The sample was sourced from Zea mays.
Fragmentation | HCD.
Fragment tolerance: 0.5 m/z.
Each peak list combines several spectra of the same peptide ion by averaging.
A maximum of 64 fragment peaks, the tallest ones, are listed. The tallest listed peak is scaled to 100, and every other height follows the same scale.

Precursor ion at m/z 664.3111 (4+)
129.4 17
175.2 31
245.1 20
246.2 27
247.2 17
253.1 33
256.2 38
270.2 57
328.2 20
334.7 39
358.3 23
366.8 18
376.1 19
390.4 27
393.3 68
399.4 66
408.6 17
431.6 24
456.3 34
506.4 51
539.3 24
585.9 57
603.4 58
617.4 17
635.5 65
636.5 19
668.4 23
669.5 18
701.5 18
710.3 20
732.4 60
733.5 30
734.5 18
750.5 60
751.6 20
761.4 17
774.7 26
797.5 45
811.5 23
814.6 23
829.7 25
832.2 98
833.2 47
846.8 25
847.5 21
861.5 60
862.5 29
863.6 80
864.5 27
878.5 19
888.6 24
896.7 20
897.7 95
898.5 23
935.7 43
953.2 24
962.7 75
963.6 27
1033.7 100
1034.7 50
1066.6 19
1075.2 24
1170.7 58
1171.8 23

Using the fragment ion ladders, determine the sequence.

A neutral mass of 2653.215 Da follows from the precursor at m/z 664.3111 with charge 4+.

Reading from the C-terminal end, the y series starts at water plus a proton (19.018):
y1 175.2: +156.2 = R
y2 246.2: +71.0 = A
y3 393.3: +147.1 = F
y4 506.4: +113.1 = L/I
y5 635.5: +129.1 = E
y6 750.5: +115.0 = D
y7 863.6: +113.1 = L/I
y8 962.7: +99.1 = V
y9 1033.7: +71.0 = A
y10 1170.7: +137.0 = H
Delta (MH+ - last y): 1483.5 = unidentified residues

b-ion series, N-terminus onward, starting at 1.007 (a proton):
b2 270.2: +269.2 = possibly L/I + R (order not shown)
b3 399.4: +129.2 = E
b4 456.3: +56.9 = G
b5 603.4: +147.1 = tentatively F, or M(+15.99)
b6 732.4: +129.0 = E
b7 861.5: +129.1 = E

The complement of y 1170.7 lies 623.0 from b 861.5: unidentified residues

Result: <269.2>EG<147.1>EE<623.0>HAVLDELFAR, incomplete where a mass is shown. Each L may be isoleucine.

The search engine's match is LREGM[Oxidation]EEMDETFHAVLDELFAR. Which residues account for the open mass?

269.2 = LR (calculated 269.185)
147.1 = M[Oxidation] (calculated 147.035)
623.0 = MDETF (calculated 623.226)
Its calculated mass is 2653.215 Da, and the precursor gives 2653.215.

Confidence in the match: 0.99
Peak assignments:
175.2 → y1
246.2 → y2
393.3 → y3
506.4 → y4
635.5 → y5
750.5 → y6
863.6 → y7
962.7 → y8
1033.7 → y9
1170.7 → y10
585.9 → y10^2
710.3 → y12^2
774.7 → y13^2
832.2 → y14^2
897.7 → y15^2
270.2 → b2
399.4 → b3
456.3 → b4
603.4 → b5
732.4 → b6
366.8 → b6^2
861.5 → b7
431.6 → b7^2
811.5 → b13^2
896.7 → b15^2
1075.2 → b18^2
617.4 → y5-H2O
888.6 → y15-H2O^2
953.2 → b16^2 or y16-H2O^2
636.5 → y5 M+1
733.5 → b6 M+1
751.6 → y6 M+1
862.5 → b7 M+1
864.5 → y7 M+1
963.6 → y8 M+1
1034.7 → y9 M+1
1171.8 → y10 M+1